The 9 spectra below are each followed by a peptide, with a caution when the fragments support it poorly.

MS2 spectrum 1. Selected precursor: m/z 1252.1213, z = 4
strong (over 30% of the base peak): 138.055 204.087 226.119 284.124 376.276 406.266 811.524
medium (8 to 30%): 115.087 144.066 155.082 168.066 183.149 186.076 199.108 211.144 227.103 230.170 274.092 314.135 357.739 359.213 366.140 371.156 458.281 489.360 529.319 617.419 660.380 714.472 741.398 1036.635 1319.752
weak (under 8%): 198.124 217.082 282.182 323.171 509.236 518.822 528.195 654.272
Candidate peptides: unidentified
Neutral mass: 5004.456 Da

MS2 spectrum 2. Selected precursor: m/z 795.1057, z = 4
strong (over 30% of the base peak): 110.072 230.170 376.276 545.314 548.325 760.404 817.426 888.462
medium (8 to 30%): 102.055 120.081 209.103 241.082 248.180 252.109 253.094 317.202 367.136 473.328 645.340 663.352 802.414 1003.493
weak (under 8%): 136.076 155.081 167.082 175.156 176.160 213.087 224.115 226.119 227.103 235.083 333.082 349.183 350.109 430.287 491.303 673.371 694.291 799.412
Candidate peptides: unknown
Neutral mass: 3176.394 Da

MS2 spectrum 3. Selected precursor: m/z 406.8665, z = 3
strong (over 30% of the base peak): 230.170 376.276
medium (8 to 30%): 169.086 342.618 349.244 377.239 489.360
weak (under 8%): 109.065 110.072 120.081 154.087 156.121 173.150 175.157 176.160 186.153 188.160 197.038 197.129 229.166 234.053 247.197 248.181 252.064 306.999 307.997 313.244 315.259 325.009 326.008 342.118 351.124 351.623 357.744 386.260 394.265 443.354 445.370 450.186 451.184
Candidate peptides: unassigned
Neutral mass: 1217.578 Da

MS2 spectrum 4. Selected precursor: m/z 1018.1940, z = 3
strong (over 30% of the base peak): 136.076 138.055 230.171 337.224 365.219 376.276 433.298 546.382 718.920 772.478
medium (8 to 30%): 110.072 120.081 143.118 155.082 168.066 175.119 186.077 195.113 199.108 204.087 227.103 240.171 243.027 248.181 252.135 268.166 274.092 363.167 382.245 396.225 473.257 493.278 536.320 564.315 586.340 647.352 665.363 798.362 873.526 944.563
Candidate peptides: none found
Neutral mass: 3051.560 Da

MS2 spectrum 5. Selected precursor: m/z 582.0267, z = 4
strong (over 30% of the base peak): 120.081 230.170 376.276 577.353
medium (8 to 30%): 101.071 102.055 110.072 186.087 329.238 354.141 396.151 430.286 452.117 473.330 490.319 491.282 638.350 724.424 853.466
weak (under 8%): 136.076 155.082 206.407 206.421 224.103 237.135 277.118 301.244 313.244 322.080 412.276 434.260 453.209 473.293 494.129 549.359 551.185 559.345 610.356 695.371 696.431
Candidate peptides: no peptide assigned
Neutral mass: 2324.078 Da

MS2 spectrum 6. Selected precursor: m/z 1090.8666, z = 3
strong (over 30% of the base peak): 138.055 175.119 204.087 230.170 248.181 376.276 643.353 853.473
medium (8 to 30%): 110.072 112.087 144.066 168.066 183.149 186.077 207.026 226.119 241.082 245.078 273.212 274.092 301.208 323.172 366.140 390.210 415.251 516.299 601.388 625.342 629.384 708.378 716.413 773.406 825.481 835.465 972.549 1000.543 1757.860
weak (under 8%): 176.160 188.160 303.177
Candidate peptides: none found
Neutral mass: 3269.578 Da

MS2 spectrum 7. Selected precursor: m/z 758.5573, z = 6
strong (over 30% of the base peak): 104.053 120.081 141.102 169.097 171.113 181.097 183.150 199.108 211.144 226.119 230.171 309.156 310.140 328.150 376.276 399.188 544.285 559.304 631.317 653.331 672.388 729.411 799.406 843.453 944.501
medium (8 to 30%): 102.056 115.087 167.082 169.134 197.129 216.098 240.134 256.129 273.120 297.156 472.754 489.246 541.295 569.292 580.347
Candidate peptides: unidentified
Neutral mass: 4545.300 Da

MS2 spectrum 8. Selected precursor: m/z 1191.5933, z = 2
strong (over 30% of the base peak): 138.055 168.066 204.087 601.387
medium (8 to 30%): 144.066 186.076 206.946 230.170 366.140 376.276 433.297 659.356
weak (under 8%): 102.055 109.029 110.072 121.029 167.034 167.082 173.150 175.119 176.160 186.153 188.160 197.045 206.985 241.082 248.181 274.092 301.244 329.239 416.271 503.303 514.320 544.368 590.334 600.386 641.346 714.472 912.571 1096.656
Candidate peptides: {"[+229.1629]-VSSSS[+79.9663]PQSGC[+57.0215]PSPTIPAGK[+229.1629]": 0.85, "[+229.1629]-VSSSSPQS[+79.9663]GC[+57.0215]PSPTIPAGK[+229.1629]": 0.10}
Chemical formula: C92[13C]8H167N24[15N]2O36PS; Cleavages seen: 10 of 18; Species: Homo sapiens; Neutral mass: 2381.172 Da
Marked peaks (best match):
- 376.276: y(1)
- 433.297: y(2)
- 601.387: y(4)
- 714.472: y(5)
- 912.571: y(7)
- 1096.656: y(9)
- 329.239: b(1)
- 416.271: b(2)
- 503.303: b(3)
- 590.334: b(4)
- 659.356: b(5)-H3PO4
- 301.244: a(1)
- 230.170: tag ion

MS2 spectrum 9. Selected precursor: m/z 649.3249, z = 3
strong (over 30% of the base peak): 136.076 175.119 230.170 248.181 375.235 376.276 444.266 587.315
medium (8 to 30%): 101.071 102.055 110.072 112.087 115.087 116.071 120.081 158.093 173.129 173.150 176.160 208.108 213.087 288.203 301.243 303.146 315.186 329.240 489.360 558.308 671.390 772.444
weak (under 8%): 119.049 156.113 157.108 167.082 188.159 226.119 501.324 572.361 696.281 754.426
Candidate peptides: {"[+229.1629]-VDNLTYRTS[+79.9663]PDSLR": 0.85, "[+229.1629]-VDNLTYRT[+79.9663]SPDSLR": 0.10}
Chemical formula: C77[13C]4H134N22[15N]O30P; Cleavages seen: 9 of 13; Species: Homo sapiens; Neutral mass: 1944.953 Da
Marked peaks (best match):
- 175.119: y(1)
- 288.203: y(2)
- 375.235: y(3)
- 587.315: y(5)
- 329.240: b(1)
- 444.266: b(2)
- 558.308: b(3)
- 671.390: b(4)
- 772.444: b(5)
- 157.108: y(1)-H2O
- 158.093: y(1)-NH3
- 754.426: b(5)-H2O
- 301.243: a(1)
- 213.087: internal PD
- 112.087: imm. R-NH3
- 136.076: imm. Y
- 230.170: tag ion

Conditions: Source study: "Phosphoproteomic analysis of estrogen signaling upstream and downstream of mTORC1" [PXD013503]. The sample was sourced from Homo sapiens. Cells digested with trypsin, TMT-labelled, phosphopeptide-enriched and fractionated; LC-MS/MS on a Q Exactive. Acquisition instrument: Q Exactive.